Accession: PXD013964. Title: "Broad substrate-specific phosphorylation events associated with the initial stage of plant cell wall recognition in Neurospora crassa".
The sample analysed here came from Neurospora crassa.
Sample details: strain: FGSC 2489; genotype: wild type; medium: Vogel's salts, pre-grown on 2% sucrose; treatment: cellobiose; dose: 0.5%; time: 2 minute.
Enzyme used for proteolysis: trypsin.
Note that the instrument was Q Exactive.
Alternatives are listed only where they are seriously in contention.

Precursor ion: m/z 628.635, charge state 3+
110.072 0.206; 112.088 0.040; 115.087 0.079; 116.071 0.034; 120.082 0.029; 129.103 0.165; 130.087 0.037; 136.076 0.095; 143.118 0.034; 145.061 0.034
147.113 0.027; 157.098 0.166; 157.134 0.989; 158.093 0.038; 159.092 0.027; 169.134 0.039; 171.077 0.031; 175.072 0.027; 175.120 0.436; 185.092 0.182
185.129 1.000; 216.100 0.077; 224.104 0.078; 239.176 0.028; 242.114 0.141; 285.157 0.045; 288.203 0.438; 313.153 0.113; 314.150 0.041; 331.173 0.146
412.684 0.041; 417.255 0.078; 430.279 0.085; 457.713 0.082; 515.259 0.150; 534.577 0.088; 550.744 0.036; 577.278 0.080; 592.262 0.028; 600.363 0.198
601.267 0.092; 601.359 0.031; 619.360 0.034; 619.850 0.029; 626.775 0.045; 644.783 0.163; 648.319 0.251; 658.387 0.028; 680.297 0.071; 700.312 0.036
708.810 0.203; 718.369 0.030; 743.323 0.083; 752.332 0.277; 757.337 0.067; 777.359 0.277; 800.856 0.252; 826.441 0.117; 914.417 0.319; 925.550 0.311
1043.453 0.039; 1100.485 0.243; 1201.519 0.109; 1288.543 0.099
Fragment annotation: imm(H) (110.072), imm(R-NH3) (112.088), int SG (145.061), int PS-CO (157.098), a2 (157.134), y1-NH3 (158.093), y1 (175.120), int PS (185.092), b2 (185.129), int SGA (216.100), int PSG-H2O (224.104), int PSG (242.114), y2 (288.203), int PSGA (313.153), y7^2+ (457.713), y9^2+ (550.744), y4 (577.278), y10-H2O^2+ (592.262), y10^2+ (601.267), y11^2+ (644.783), y5 (648.319), y12^2+ (680.297), y13-NH3^2+ (700.312), y13^2+ (708.810), y14-H2O^2+ (743.323), y14^2+ (752.332), y6 (777.359), y15^2+ (800.856), y7 (914.417), y8 (1043.453), y9 (1100.485), y10 (1201.519), y11 (1288.543)
Shortlist:
1) AIVPSGASTGQ[Deamidated]HEAC[Carbamidomethyl]ELR 99%
Modified residues: deamidation on Q11 and carbamidomethylation on C15; Elemental formula: C77H126N24O29S; Calculated mass: 1882.8843 Da; Bond coverage: 15 of 17; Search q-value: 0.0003; Source protein: Enolase (emp-7, Q7RV85); Taxon: Neurospora crassa; Precursor neutral mass: 1882.883 Da; Residues whose order the peaks leave open: A1-I2, C15-E16